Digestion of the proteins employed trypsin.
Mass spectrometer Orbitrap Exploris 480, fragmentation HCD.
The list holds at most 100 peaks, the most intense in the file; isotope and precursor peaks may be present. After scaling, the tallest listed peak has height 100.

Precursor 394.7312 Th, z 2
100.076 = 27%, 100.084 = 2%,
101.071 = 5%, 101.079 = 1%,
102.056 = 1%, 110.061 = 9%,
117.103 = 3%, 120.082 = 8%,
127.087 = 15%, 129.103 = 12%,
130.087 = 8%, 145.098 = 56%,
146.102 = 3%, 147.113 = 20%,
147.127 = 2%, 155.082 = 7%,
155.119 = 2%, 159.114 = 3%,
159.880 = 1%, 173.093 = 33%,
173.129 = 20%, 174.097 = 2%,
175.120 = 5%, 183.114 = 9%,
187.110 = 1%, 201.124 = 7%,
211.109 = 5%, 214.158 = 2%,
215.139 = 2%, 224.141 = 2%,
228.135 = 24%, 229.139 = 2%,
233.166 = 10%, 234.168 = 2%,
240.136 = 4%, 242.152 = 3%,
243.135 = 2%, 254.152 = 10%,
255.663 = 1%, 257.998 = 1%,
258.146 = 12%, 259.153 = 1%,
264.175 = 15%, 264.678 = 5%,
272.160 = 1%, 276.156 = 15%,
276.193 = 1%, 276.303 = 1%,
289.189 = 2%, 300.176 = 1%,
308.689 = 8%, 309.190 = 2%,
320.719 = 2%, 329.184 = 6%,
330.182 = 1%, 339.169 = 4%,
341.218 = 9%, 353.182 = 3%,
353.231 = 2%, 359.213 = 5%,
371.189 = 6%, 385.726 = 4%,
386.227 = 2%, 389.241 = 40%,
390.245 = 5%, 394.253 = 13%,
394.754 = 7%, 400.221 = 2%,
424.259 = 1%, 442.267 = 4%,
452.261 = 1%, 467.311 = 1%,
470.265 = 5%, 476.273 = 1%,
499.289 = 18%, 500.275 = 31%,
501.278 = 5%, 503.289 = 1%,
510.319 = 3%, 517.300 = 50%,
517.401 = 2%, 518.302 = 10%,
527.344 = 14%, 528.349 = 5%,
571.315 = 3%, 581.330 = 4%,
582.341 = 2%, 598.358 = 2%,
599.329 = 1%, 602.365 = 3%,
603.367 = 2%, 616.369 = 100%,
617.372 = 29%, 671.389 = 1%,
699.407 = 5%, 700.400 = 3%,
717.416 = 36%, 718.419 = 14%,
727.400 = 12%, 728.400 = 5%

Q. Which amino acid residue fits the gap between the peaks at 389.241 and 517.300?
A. It works out to 128.059, which fits glutamine (Q) (residue mass 128.059).

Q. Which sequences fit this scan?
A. {"ATVQLEK": "99%"}

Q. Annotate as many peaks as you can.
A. 147.113 [y1], 276.156 [y2], 389.241 [y3], 517.300 [y4], 616.369 [y5], 308.689 [y5^2], 717.416 [y6], 359.213 [y6^2], 173.093 [b2], 272.160 [b3], 400.221 [b4], 129.103 [y1-18], 130.087 [y1-17], 258.146 [y2-18], 499.289 [y4-18], 500.275 [y4-17], 598.358 [y5-18], 300.176 [y5-17^2], 699.407 [y6-18], 155.082 [b2-18], 254.152 [b3-18], 145.098 [a2], 385.726 [prec-18^2], 173.129 [int(TV-28)], 183.114 [int(TV-18)], 201.124 [int(TV)], 214.158 [int(QL-28)], 215.139 [int(LE-28)], 228.135 [int(VQ)], 242.152 [int(QL)], 243.135 [int(LE)], 329.184 [int(TVQ)], 341.218 [int(VQL)], 442.267 [int(TVQL)], 470.265 [int(VQLE)], 101.071 [immonium Q], 102.056 [immonium E], 146.102 [a2 isotope], 174.097 [b2 isotope], 229.139 [int(VQ) isotope], 259.153 [y2-18 isotope], 309.190 [y5^2 isotope], 386.227 [prec-18^2 isotope], 390.245 [y3 isotope], 501.278 [y4-17 isotope], 518.302 [y4 isotope], 617.372 [y5 isotope], 718.419 [y6 isotope]

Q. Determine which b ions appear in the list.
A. b2, b3 and b4.

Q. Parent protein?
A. Phosphomethylpyrimidine synthase (thiC, A0A6N7IUH6, Desulfofundulus thermobenzoicus), residues 278 to 284 (other genes whose proteins hold it: 1).

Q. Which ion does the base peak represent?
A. The peak at m/z 616.369 belongs to y5, i.e. the last 5 residues (VQLEK), charge 1+.

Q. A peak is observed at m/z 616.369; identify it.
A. The signal at m/z 616.369 is annotated y5: the last 5 residues (VQLEK), charge 1+.